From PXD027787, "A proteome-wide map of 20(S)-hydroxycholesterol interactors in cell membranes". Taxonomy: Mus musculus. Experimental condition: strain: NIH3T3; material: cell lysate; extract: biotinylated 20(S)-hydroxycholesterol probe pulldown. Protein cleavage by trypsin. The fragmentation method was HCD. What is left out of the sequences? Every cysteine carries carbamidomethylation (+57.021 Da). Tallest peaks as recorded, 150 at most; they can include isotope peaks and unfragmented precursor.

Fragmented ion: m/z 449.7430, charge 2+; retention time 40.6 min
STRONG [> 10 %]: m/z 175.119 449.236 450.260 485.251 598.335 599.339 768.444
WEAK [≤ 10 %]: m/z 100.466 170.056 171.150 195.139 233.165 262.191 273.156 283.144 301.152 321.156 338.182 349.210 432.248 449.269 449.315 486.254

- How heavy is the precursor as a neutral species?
  897.471 Da. Working: subtract the proton mass 1.00728 from the m/z, then multiply by 2.

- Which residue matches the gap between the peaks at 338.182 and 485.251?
  Difference 147.069, in line with phenylalanine (F) (residue mass 147.068).

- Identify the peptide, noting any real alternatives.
    TQAIFYR	95%

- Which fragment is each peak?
  - 598.335: y4
- 485.251: y3
- 175.119: y1
- 599.339: y4 isotope
- 338.182: y2
- 486.254: y3 isotope
- 273.156: a3
- 321.156: y2-17
- 301.152: b3

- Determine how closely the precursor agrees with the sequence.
  The calculated m/z equals 449.7427; accordingly, the error equals +0.7 ppm.

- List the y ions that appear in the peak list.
  y1, y2, y3 and y4.